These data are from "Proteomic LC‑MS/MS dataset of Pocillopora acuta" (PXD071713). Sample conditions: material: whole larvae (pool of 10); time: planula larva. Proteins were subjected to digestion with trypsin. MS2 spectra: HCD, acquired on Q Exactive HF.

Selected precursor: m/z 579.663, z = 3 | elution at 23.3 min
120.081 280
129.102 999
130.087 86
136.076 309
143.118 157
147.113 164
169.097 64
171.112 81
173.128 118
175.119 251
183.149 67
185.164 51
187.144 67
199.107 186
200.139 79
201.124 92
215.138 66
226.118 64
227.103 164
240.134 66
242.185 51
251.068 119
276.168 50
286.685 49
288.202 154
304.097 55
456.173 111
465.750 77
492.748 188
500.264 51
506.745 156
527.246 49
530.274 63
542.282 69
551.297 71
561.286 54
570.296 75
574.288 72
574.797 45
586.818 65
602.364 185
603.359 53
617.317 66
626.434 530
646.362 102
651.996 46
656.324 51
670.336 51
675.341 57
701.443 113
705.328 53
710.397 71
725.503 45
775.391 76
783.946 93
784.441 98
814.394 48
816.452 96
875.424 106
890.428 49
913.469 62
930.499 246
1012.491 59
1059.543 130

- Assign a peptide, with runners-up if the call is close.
  AVFKADQDHVPILKR
Reliability: very strong, 99%

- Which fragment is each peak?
  175.119 (y1), 626.434 (y5), 725.503 (y6), 646.362 (y11(2+)), 783.946 (y13(2+)), 171.112 (b2), 875.424 (b8), 1012.491 (b9), 506.745 (b9(2+)), 200.139 (y3-NH3(2+)), 143.118 (a2), 120.081 (imm F), 784.441 (y13(2+)+i)